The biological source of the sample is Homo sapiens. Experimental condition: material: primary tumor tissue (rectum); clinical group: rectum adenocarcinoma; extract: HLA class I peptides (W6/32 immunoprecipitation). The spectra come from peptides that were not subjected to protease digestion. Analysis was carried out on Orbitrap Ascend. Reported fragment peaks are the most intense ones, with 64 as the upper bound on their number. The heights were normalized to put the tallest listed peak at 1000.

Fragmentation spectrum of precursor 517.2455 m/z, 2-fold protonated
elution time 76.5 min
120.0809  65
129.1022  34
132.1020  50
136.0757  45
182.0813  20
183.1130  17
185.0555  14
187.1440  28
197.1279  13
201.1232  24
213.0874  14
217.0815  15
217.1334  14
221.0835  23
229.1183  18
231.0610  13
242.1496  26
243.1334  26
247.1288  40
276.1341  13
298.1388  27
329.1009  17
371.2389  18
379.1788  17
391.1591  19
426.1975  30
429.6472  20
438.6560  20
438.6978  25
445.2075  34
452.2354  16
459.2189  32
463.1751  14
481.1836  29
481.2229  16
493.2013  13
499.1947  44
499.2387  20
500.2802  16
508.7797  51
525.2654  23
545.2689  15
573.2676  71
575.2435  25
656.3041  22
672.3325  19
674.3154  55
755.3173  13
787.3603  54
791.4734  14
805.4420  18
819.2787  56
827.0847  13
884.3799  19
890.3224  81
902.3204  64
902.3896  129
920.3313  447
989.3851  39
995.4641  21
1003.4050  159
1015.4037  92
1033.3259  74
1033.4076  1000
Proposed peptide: FPAEQVDDL
ID confidence: 90%
PTMs: none
Calculated mass: 1032.4764 Da
Share of listed intensity explained: 15%
Cleavages seen: 5 of 8
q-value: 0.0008
Order not fixed by the main ion series: F1-E4
Assignments: 120.0809 (Imm-F), 132.1020 (y1), 217.1334 (a2), 229.1183 (y2-H2O), 247.1288 (y2), 445.2075 (b4), 545.2689 (a5), 573.2676 (b5), 672.3325 (b6), 787.3603 (b7), 884.3799 (b8-H2O), 902.3896 (b8)